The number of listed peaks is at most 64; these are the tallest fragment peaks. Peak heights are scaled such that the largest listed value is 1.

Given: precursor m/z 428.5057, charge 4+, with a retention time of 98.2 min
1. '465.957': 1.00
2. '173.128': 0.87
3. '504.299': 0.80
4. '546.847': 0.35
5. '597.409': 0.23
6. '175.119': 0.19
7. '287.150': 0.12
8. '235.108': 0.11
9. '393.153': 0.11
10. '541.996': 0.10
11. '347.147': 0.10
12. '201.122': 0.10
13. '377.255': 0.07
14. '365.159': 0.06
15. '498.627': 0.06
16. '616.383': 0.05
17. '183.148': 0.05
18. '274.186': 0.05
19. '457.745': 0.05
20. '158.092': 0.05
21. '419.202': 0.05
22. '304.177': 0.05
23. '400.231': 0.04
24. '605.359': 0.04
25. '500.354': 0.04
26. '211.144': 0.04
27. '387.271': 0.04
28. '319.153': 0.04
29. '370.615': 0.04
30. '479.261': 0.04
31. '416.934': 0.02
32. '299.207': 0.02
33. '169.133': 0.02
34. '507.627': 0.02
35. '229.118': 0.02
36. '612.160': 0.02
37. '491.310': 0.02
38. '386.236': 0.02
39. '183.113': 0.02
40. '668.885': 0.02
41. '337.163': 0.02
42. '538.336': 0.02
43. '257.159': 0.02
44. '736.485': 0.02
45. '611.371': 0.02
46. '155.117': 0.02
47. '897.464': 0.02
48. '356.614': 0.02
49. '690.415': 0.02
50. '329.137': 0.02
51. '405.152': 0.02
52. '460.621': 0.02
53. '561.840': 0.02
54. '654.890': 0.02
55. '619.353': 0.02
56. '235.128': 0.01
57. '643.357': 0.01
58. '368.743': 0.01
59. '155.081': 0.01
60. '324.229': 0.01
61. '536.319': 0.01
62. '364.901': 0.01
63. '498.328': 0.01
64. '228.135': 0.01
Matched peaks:
- 175.119: y1 +R
- 274.186: y2 +V
- 387.271: y3 +I
- 500.354: y4 +L
- 597.409: y5 +P
- 299.207: y5++
- 377.255: y6++ +R
- 546.847: y9++ +PLE
- 364.901: y9+++
- 416.934: y10+++ +R
- 465.957: y11+++ +F
- 504.299: y12+++ +D
- 541.996: y13+++ +L
- 201.122: b2 +SL
- 158.092: y1-NH3
- 257.159: y2-NH3
- 736.485: y6-NH3
- 368.743: y6-NH3++
- 538.336: y9-NH3++
- 616.383: y10-NH3++
- 183.113: b2-H2O
- 173.128: a2
- 183.148: int(PL-CO)
- 211.144: int(PL)
- 229.118: int(LD)
- 304.177: int(FR)
- 324.229: int(PLI)
- 419.202: int(DFR)
Interpretation: SLDFRPLERPLIVR (confidence 99%)
Elemental formula: C78H131N23O20 | Bonds covered: 11 of 13 | Protein: ABC-three component systems C-terminal domain-containing protein (SPO1234, Q5LU24) | Species: Ruegeria pomeroyi | Observed mass: 1709.994 Da | Order taken from the database: P6-E8

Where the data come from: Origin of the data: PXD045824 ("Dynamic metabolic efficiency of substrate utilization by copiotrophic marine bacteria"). Species listed for the study: Alteromonas macleodii and Ruegeria pomeroyi DSS-3. Sample conditions: strain: DSS-3; material: cells; medium: acetate. Digestion protease: trypsin. Mass spectrometer used: Orbitrap Fusion.